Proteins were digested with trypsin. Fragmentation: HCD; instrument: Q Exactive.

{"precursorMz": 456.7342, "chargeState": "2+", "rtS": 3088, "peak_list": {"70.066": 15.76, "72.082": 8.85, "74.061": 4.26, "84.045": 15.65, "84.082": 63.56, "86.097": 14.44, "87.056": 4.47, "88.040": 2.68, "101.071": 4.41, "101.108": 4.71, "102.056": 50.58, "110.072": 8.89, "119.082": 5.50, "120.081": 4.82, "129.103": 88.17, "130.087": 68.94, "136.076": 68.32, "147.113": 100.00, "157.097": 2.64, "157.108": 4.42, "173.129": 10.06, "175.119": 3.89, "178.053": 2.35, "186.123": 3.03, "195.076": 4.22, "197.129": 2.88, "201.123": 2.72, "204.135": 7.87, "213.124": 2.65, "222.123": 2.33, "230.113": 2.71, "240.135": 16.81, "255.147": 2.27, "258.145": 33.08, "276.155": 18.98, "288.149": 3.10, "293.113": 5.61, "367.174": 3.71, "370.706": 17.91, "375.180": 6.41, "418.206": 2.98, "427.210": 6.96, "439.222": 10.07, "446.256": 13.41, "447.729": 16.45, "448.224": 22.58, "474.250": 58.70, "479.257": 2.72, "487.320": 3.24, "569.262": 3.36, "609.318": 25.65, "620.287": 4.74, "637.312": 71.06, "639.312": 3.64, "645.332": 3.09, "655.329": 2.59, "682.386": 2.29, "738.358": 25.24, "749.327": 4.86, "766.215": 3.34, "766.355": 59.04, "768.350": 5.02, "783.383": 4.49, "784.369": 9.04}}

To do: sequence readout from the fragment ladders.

The precursor at m/z 456.7342, charge 2+, has a neutral mass of 911.454 Da.

The y-ion series, read from the C-terminus, with a start of 19.018 (water plus a proton):
y1 147.113: +128.095 = K
y2 276.155: +129.042 = E
y3 439.222: +163.067 = Y
Subtracting the last y ion from MH+: 473.24 = an open gap

Reading from the N-terminal end, the b series starts at a proton (1.007):
b2 288.149: +287.142 = a gap, perhaps M + R, or T + W
b3 375.180: +87.031 = S
b4 474.250: +99.070 = V
b5 637.312: +163.062 = Y
b6 766.355: +129.043 = E
Final b -> MH+ less water: 128.10 = K

What the steps support is [287.142 Da]SVYEK; they leave the rest open.

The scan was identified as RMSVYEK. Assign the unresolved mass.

287.142: RM, 287.142 by calculation
Peptide mass: 911.453 Da (calculated).

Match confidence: 99%
What each peak is: V immonium (72.082); E-H2O immonium (84.045); K-NH3 immonium (84.082); K immonium (101.108); E immonium (102.056); y1-H2O (129.103); y1-NH3 (130.087); Y immonium (136.076); y1 (147.113); y2-H2O (258.145); y2 (276.155); b2 (288.149); internal YE (293.113); b3 (375.180); y3 (439.222); a4 (446.256); prec-H2O 2+ (447.729); prec-NH3 2+ (448.224); b4 (474.250); a5 (609.318); b5-NH3 (620.287); b5 (637.312); a6 (738.358); b6-NH3 (749.327); b6 (766.355)